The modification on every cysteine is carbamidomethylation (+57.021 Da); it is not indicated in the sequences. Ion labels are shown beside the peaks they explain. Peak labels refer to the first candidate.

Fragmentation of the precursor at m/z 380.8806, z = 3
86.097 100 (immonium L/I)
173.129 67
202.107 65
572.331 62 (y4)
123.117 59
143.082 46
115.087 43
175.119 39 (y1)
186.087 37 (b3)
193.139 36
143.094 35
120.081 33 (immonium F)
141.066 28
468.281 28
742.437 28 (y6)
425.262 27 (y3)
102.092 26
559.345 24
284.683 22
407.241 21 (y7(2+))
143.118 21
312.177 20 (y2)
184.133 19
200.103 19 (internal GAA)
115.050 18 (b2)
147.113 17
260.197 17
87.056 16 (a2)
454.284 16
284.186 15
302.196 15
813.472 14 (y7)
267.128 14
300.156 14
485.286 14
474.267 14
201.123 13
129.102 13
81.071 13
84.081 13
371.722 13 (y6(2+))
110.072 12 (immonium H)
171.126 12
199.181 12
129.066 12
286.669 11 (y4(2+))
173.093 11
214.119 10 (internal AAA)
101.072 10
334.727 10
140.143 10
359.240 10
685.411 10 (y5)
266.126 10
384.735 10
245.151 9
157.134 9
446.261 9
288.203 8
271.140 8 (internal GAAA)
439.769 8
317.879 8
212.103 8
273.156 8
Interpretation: GGAAAAGIFLHR (confident, 99%)
Modified residues: none
Elemental formula: C51H81N17O13
Monoisotopic mass: 1139.6200 Da
Precursor mass error: -0.0 ppm
Explained intensity: 36%
Backbone bonds with an ion: 9 of 11
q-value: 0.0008
Source protein: Mannuronan C-5-epimerase 4 (MEP4, D8LC73)
Location: 716-727
Taxon: Ectocarpus siliculosus
Measured neutral mass: 1139.620 Da
Order not shown by the fragments: none

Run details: The sample originates from Ectocarpus siliculosus. Histones acid-extracted from isolated nuclei, TCA-precipitated, separated on 14% SDS-PAGE; bands excised and digested with trypsin/LysC (or chymotrypsin, ArgC, elastase); nanoLC-MS/MS on Q Exactive HF-X or TripleTOF 6600, Mascot search. The protein sample was treated with trypsin for digestion. Precursors were fragmented using HCD; instrument: Q Exactive HF-X.